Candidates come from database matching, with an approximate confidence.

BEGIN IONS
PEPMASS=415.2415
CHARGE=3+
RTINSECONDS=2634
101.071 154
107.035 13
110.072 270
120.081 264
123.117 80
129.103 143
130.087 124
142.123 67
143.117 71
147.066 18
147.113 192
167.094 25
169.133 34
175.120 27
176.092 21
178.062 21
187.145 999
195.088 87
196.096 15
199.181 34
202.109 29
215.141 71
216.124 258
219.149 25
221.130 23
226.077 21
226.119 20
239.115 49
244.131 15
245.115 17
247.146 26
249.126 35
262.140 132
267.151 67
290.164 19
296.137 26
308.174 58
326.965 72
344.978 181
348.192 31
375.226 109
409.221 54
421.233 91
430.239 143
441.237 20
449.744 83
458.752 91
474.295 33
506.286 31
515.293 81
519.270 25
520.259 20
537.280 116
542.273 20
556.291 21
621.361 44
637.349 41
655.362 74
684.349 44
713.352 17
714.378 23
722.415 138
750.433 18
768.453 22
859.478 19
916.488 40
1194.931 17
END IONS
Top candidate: TILGHTFVLDK [0.99]
Explained intensity: 68% | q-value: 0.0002 | Taxon: Saccharomyces cerevisiae | Observed mass: 1242.703 Da | Residues the ladder does not order: T1-I2
Annotation: {"110.072": "H immonium", "120.081": "F immonium", "129.103": "y1-H2O", "130.087": "y1-NH3", "147.113": "y1", "167.094": "GH-CO internal", "187.145": "a2", "195.088": "GH internal", "215.141": "b2", "219.149": "FV-CO internal", "221.130": "TF-CO internal", "239.115": "HT internal", "244.131": "y2-H2O", "245.115": "y2-NH3", "247.146": "FV internal", "249.126": "TF internal", "262.140": "y2", "296.137": "GHT internal", "308.174": "LGH internal", "348.192": "TFV internal", "375.226": "y3", "409.221": "LGHT internal", "421.233": "y7-H2O++", "430.239": "y7++", "449.744": "y8-H2O++", "458.752": "y8++", "474.295": "y4", "506.286": "y9-H2O++", "515.293": "y9++", "621.361": "y5", "722.415": "y6", "859.478": "y7", "916.488": "y8"}

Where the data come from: This sample is of Saccharomyces cerevisiae origin. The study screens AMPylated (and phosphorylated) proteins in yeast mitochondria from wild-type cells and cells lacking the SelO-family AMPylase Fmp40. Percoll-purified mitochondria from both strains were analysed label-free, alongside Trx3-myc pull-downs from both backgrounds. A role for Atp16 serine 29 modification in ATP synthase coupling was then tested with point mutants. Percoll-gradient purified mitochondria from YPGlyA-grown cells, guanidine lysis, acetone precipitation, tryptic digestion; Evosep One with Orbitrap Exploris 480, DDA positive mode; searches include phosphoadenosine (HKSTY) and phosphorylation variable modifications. The digestion used trypsin. How were the ions fragmented? By HCD.